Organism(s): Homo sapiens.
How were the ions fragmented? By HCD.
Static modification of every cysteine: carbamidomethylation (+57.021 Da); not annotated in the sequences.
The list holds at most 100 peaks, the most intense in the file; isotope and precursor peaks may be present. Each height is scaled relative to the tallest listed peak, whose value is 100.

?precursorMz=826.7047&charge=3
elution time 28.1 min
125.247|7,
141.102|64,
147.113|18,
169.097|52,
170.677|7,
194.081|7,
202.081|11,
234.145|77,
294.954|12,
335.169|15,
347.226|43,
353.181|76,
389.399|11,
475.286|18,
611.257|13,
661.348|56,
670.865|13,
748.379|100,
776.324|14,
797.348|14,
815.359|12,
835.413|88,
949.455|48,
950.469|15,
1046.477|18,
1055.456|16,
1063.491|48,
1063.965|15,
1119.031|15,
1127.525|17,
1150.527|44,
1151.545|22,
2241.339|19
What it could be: {"APPSPSTNSSSNNSSNNSSGEQLSK": "secure"}
Modifications: none; Elemental formula: C96H156N32O45; Precursor error: +0.8 ppm; Intensity explained: 77%; Bond coverage: 12 of 24; Protein match: RNA-binding motif, single-stranded-interacting protein 3 (RBMS3, Q6XE24); Protein positions: 36-60; Taxon: Homo sapiens; Residues whose order the peaks leave open: A1-P2, P3-S4, P5-S14, G20-E21
Peaks accounted for:
a2: 141.102
y1: 147.113
b2: 169.097
internal NS: 202.081
y2: 234.145
b4-H2O: 335.169
y3: 347.226
b4: 353.181
y4: 475.286
y6: 661.348
y7: 748.379
y8: 835.413
y9: 949.455
y10-NH3: 1046.477
y10: 1063.491
y11: 1150.527